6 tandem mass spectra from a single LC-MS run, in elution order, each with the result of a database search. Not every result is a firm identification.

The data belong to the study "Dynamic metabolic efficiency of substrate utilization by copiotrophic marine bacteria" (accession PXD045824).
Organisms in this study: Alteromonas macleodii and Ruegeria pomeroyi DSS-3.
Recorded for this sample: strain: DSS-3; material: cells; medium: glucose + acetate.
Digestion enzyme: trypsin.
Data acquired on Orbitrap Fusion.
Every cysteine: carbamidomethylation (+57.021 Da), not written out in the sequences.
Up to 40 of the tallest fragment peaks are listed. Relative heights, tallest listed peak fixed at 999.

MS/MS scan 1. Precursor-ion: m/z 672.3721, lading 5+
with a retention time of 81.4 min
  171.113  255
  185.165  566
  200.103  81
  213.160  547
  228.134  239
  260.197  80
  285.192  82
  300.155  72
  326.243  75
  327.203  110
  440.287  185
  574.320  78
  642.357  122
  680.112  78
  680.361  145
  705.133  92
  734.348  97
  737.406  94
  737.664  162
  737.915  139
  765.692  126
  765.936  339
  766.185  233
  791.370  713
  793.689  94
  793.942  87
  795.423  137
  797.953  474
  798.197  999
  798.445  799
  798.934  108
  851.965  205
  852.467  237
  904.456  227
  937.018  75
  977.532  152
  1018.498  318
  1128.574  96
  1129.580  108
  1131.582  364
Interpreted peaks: no ion series assigned
First choice: unknown
Several fragments fit a peptide of similar m/z: IVLNIGCGAEAVK, 2+, precursor 672.37. Ions: b2 213.160, b3 326.243, b4 440.287, y6 574.320, y7 734.348, y8 791.370, y9 904.456, y10 1018.498, y11 1131.582

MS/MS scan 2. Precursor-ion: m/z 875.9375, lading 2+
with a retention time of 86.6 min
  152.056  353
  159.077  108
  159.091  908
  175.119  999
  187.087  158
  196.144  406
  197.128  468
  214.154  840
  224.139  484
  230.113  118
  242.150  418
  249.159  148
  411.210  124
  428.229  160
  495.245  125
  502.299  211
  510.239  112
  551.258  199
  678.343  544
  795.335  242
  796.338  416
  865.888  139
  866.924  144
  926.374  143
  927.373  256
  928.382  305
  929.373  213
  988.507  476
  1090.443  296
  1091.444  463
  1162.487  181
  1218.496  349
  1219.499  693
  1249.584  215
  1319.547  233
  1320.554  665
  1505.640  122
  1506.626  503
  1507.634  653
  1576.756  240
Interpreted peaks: [(175.119, "y1 +R"), (502.299, "y4 +VLD"), (1249.584, "b11"), (1576.756, "b14 +VLD"), (249.159, "a2"), (866.924, "prec-H2O++")]
First choice: YLSGESFPRPDVLDR
Reliability: 45%

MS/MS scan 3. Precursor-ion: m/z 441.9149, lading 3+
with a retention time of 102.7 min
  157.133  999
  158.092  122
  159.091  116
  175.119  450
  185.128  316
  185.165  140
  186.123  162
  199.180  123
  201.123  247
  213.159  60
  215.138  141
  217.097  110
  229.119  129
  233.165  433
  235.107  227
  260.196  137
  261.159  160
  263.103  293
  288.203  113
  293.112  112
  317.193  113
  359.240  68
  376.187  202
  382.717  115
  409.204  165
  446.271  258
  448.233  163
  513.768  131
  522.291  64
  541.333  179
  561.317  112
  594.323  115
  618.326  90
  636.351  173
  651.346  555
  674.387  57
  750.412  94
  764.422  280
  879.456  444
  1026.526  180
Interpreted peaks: [(175.119, "y1 +R"), (879.456, "y7"), (1026.526, "y8 +F"), (513.768, "y8++"), (185.128, "b2 +LA"), (158.092, "y1-NH3"), (157.133, "a2")]
First choice: LALFRDHPQAR
Reliability: 35%

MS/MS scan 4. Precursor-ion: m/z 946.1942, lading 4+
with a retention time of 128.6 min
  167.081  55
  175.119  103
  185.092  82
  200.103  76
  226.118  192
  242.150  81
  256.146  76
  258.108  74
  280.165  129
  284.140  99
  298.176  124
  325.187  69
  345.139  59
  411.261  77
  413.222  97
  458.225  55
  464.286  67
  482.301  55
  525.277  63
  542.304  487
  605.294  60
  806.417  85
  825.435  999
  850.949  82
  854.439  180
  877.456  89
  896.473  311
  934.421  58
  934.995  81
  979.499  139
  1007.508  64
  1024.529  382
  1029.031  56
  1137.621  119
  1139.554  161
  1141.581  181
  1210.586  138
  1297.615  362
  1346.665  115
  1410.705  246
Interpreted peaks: no ion series assigned
First choice: not identified
Several fragments fit a peptide of similar m/z: IAPSILSADFANFGAEIR, 2+, precursor 946.50. Ions: y1 175.119, b5 482.301, y7 806.417, y8 877.456, y10 1139.554, y11 1210.586, y12 1297.615, y13 1410.705

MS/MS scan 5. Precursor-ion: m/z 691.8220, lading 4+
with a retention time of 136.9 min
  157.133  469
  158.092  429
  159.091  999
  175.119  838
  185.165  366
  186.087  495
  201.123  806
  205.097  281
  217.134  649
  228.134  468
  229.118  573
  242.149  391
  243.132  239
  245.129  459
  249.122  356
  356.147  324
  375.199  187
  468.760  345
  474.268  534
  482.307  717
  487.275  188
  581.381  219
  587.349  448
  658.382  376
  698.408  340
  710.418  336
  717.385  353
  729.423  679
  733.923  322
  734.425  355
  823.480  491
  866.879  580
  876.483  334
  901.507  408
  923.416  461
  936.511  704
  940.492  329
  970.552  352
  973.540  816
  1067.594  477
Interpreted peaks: no ion series assigned
First choice: not identified

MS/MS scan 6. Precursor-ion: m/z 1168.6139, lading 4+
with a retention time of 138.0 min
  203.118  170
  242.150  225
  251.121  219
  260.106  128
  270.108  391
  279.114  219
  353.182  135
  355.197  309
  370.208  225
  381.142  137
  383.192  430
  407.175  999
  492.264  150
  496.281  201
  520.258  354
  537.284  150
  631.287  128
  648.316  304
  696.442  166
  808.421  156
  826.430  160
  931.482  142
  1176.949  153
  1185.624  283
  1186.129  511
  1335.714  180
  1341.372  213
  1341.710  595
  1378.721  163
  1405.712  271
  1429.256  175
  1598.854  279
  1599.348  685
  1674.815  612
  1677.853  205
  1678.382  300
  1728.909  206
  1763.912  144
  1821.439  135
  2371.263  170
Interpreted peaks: no ion series assigned
First choice: unknown